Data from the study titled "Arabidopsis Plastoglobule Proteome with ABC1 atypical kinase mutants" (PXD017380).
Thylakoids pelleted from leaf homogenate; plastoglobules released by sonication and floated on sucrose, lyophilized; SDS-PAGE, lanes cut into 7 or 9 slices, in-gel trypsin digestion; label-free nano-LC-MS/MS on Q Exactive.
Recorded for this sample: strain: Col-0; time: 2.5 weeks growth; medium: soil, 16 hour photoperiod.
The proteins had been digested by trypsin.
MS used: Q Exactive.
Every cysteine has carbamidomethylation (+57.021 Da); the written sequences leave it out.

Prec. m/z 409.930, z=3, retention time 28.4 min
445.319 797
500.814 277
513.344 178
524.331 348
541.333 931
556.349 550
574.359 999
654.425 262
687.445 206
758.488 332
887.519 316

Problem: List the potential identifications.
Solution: KVLEALEGLKK
P(correct): 99%

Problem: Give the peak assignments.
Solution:
445.32 y4
574.36 y5
687.45 y6
758.49 y7
887.52 y8
500.81 y9++
541.33 b5
654.43 b6
556.35 y5-H2O
513.34 a5

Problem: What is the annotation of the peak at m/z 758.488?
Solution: The peak at m/z 758.488 comes from y7, that is, the last 7 residues (ALEGLKK), charge 1+.

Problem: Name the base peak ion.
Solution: Identity of m/z 574.359: y5 - the last 5 residues (EGLKK), charge 1+.

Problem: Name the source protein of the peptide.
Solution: Small ribosomal subunit protein bS20c (RPS20, Q9ASV6), residues 117 to 127 (other genes whose proteins hold it: 1).